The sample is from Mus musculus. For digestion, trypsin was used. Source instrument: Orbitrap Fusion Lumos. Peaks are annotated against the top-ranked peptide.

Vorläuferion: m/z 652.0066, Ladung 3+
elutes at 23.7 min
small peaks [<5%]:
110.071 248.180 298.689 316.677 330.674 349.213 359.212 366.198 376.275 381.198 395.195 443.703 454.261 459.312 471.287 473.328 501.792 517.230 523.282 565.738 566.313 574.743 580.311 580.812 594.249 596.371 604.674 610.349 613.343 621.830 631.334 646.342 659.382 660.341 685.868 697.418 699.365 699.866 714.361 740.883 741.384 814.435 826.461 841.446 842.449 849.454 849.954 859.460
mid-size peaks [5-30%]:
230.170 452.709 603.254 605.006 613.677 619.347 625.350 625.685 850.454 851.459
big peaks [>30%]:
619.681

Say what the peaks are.
110.071 (immonium H); 230.170 (tag ion); 298.689 (y3-H3PO4++); 349.213 (y4-H3PO4++); 359.212 (b1); 366.198 (b4++); 376.275 (y1); 459.312 (y2-H3PO4); 580.311 (b8++); 596.371 (y3-H3PO4); 619.347 (parent-H3PO4+++); 621.830 (b9-H2O++); 697.418 (y4-H3PO4); 699.365 (b10++); 699.866 (b10++ iso1); 714.361 (b4-NH3); 740.883 (b11-H3PO4++); 741.384 (b11-H3PO4++ iso1); 826.461 (y5-H3PO4)

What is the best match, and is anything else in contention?
[+229.1629]-ESERVTVETHT[+79.9663]K[+229.1629], high, 98%

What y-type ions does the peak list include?
y1.

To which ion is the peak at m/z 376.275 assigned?
m/z 376.275 is y1: the last residue (K), charge 1+.

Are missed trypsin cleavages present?
No cut occurred after R4, so the count is 1.

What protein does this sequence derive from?
Titin (Ttn, A2ASS6), residues 31570 to 31581.